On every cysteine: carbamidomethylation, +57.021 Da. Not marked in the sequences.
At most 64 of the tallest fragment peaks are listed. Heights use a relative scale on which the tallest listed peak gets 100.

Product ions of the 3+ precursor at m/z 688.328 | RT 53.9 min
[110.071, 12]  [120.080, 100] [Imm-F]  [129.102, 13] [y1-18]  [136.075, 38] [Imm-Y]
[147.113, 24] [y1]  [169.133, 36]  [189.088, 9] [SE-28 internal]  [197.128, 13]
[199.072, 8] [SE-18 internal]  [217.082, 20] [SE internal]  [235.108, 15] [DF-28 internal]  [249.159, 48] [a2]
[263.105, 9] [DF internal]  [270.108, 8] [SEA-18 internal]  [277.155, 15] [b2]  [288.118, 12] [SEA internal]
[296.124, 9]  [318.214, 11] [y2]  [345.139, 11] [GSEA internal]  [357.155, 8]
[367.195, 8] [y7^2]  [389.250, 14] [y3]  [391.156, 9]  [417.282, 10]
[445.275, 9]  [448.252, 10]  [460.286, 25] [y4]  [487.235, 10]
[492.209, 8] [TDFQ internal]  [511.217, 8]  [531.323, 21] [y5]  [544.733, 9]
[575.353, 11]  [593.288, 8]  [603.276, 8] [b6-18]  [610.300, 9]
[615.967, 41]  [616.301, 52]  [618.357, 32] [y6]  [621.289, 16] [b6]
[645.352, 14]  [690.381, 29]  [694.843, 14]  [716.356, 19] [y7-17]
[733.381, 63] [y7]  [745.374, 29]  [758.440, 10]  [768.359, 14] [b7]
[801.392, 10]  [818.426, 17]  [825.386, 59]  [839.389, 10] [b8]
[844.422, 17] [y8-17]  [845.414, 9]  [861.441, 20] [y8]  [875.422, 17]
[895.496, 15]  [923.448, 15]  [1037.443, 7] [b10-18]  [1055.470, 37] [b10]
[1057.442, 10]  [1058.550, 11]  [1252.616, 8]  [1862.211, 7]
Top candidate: LYGSEAFATDFQDSAAAK[Carbamyl]K (0.90)
Formula: C91H135N23O32
Matched intensity: 55%
Bond coverage: 13 of 18
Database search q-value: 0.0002
Species: Homo sapiens

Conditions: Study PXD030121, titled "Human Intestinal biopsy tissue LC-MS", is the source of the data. Sample organism: Homo sapiens. Experimental condition: material: colon biopsy tissue; clinical group: severe ulcerative colitis; treatment: none (no infliximab history). Cleaved with trypsin. Mass spectrometer: Orbitrap Exploris 480. Fragmentation method: HCD.